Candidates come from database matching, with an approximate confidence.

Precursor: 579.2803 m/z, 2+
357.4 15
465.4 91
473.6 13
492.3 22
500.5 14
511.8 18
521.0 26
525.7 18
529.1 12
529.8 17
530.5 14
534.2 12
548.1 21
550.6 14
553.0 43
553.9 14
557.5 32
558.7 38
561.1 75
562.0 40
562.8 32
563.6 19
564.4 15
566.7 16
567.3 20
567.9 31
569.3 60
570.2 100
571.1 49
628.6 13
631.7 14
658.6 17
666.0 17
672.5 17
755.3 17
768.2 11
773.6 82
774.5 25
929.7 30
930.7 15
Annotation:
- y5, 557.5
- y6 +T, 658.6
- y7 +D, 773.6
- y9 +GV, 929.7
- y9 2+, 465.4
- b5, 500.5
- a4, 357.4
- precursor-H2O 2+, 570.2
- y7 M+1, 774.5
- y9 M+1, 930.7
First choice: VEGVDTSASHR
Confidence in the match: 0.99
Alternatives: none
Mods: none | Error: -1.1 ppm | Share of listed intensity explained: 37% | Neutral mass: 1156.546 Da | Stretches of unproven order: V1-E2, G3-V4, S7-R11

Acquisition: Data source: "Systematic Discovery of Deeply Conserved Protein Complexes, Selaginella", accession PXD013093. Sample organism: Selaginella moellendorffii. Recorded for this sample: run type: fraction series; material: green tissue; extract: native protein extract, size exclusion chromatography; fraction: SEC fraction 23. The protease used was trypsin. These spectra were measured on Orbitrap Fusion Lumos. Fragment tolerance: 0.5 m/z.